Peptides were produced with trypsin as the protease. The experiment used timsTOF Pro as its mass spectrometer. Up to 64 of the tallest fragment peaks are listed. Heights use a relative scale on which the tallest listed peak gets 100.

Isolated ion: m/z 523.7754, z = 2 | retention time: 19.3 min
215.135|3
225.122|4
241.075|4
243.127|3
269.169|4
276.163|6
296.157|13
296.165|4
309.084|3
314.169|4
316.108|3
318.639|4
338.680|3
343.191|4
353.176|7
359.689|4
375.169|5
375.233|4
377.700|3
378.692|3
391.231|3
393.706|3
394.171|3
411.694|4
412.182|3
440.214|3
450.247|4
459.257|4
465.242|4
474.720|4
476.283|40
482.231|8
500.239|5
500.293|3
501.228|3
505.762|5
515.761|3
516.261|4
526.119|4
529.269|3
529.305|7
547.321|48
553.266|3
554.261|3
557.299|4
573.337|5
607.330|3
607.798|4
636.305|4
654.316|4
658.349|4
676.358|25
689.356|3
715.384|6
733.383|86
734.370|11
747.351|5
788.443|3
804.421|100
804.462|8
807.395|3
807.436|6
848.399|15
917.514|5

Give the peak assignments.
y8 804.42, y7 733.38, y5 547.32, y4 476.28, y6 676.36, b3-H2O 296.16, b5-H2O 482.23, y5-H2O 529.31, b4-H2O 353.18, y7-H2O 715.38, y2 276.16, b5 500.24, y9 917.51, b3 314.17, b7-H2O 654.32, y9++ 459.26, y9-H2O++ 450.25, y3 375.23, b2-H2O 225.12, y6-H2O 658.35, y8-H2O++ 393.71, b6-H2O 553.27, y6++ 338.68

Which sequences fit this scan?
ELAGEATVTR
Match confidence: 99%
Lower-ranked matches: none in contention

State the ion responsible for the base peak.
Identity of m/z 804.421: y8 - the last 8 residues (AGEATVTR), charge 1+.

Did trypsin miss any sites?
Zero.

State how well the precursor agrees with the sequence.
Expected m/z 523.7775; deviation -4.0 ppm.